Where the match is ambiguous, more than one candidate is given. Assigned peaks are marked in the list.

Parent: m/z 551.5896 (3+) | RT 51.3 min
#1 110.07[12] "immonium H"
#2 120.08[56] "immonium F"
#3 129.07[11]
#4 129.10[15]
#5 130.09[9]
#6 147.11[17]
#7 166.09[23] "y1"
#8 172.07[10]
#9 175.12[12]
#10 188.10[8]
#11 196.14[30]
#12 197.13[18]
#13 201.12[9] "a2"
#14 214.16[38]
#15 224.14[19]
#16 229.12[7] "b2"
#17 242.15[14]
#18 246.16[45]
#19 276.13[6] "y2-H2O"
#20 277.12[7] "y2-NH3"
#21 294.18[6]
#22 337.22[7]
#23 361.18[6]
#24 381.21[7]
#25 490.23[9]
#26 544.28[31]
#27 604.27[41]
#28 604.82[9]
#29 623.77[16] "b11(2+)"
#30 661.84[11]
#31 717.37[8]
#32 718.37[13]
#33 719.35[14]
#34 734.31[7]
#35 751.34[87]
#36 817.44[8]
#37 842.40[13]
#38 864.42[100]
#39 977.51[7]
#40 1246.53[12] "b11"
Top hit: VEEVHHAEEEGIQF
Conf.: low, 60%

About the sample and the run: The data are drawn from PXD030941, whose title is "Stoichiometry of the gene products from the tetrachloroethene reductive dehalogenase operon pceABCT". This one is from Dehalobacter restrictus. The peptides result from digestion with trypsin. Fragment spectra were generated by HCD and measured on Orbitrap Exploris 480.